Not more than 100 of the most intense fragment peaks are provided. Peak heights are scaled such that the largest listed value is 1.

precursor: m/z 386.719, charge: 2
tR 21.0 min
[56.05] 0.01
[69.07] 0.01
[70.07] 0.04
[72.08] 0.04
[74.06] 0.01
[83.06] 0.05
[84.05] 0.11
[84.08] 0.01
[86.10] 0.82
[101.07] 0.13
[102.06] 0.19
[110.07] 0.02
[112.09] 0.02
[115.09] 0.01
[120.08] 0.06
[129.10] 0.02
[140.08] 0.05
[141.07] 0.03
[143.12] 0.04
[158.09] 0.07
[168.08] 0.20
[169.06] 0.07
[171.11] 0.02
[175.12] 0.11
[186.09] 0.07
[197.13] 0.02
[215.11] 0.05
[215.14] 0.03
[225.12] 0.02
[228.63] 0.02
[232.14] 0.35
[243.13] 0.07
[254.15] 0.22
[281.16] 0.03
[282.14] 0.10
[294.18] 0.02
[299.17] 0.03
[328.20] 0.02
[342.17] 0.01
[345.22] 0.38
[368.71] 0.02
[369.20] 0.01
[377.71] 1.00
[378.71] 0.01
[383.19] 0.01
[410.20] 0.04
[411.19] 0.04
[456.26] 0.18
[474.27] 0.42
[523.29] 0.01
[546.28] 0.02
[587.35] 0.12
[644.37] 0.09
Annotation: 84.05 -> Imm-E-H2O | 86.10 -> Imm-L/I | 101.07 -> a1 | 102.06 -> Imm-E | 112.09 -> Imm-R-NH3 | 143.12 -> int. GI-CO | 158.09 -> a2 | 168.08 -> b2-H2O | 169.06 -> b2-NH3 | 171.11 -> int. GI | 175.12 -> y1 | 186.09 -> b2 | 215.11 -> y2-NH3 | 215.14 -> int. IE-CO | 225.12 -> int. IE-H2O | 228.63 -> y4-H2O++ | 232.14 -> y2 | 243.13 -> int. IE | 281.16 -> b3-H2O | 282.14 -> b3-NH3 | 294.18 -> y5++ | 299.17 -> b3 | 328.20 -> y3-NH3 | 345.22 -> y3 | 377.71 -> precursor-H2O++ | 410.20 -> b4-H2O | 411.19 -> b4-NH3 | 456.26 -> y4-H2O | 474.27 -> y4 | 523.29 -> b5-H2O | 587.35 -> y5 | 644.37 -> y6
Match: QGIELGR [99%]
PTMs: none; Calculated monoisotopic mass: 771.4239 Da; Intensity explained: 88%; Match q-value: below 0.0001; Order not fixed by the main ion series: none

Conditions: Source species: Photorhabdus laumondii. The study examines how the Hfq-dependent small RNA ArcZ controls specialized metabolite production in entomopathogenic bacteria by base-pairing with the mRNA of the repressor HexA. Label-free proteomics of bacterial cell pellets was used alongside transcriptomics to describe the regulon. Proteolytic enzyme: trypsin. The data come from Q Exactive.